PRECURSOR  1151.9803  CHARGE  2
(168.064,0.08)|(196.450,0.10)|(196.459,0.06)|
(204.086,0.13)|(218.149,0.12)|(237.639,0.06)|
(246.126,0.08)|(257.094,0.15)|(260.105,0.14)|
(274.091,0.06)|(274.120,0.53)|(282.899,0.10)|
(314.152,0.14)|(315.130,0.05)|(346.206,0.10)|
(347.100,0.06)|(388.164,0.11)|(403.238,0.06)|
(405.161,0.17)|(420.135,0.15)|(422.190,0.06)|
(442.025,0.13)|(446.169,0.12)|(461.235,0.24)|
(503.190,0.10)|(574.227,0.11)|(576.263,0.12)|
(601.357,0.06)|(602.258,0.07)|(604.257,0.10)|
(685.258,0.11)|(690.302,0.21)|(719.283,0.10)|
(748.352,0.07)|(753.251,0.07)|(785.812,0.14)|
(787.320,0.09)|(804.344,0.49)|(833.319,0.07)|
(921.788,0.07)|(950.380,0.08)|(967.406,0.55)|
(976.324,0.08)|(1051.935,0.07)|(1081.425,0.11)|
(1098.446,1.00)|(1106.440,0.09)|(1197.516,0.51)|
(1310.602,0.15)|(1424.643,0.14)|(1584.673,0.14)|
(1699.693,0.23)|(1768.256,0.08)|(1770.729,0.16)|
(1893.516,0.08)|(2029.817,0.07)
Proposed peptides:
1. LC[Carbamidomethyl]MQADC[Carbamidomethyl]NLVMYNNDDQAK [high, 99%]
Calculated monoisotopic mass: 2301.9487 Da
Error: -1.1 ppm
Matched intensity: 75%
Bond coverage: 16 of 18
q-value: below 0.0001
Protein match: Lectin-like (LOC115570441, A0A671XZN5)
Residues: 56-74
Observed mass: 2301.946 Da
Residues whose order the peaks leave open: L1-C2, A18-K19
What each peak is:
(168.064,0.08) ?|(196.450,0.10) ?|(196.459,0.06) ?|
(204.086,0.13) ?|(218.149,0.12) y2|(237.639,0.06) ?|
(246.126,0.08) a2|(257.094,0.15) ?|(260.105,0.14) int. MQ|
(274.091,0.06) ?|(274.120,0.53) b2|(282.899,0.10) ?|
(314.152,0.14) ?|(315.130,0.05) int. QAD|(346.206,0.10) y3|
(347.100,0.06) int. ADC[Carbamidomethyl]|(388.164,0.11) int. C[Carbamidomethyl]NL|(403.238,0.06) ?|
(405.161,0.17) b3|(420.135,0.15) int. C[Carbamidomethyl]MQ|(422.190,0.06) ?|
(442.025,0.13) ?|(446.169,0.12) int. MQAD|(461.235,0.24) y4|
(503.190,0.10) int. DC[Carbamidomethyl]NL|(574.227,0.11) ?|(576.263,0.12) y5|
(601.357,0.06) ?|(602.258,0.07) ?|(604.257,0.10) b5|
(685.258,0.11) ?|(690.302,0.21) y6|(719.283,0.10) b6|
(748.352,0.07) ?|(753.251,0.07) ?|(785.812,0.14) ?|
(787.320,0.09) y7-17|(804.344,0.49) y7|(833.319,0.07) ?|
(921.788,0.07) ?|(950.380,0.08) y8-17|(967.406,0.55) y8|
(976.324,0.08) b8-17|(1051.935,0.07) ?|(1081.425,0.11) y9-17|
(1098.446,1.00) y9|(1106.440,0.09) b9|(1197.516,0.51) y10|
(1310.602,0.15) y11|(1424.643,0.14) y12|(1584.673,0.14) y13|
(1699.693,0.23) y14|(1768.256,0.08) ?|(1770.729,0.16) y15|
(1893.516,0.08) ?|(2029.817,0.07) y17

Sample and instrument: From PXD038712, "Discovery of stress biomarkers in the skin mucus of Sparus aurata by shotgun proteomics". The biological source of the sample is Sparus aurata. Proteolysis: trypsin. Measured on Q Exactive.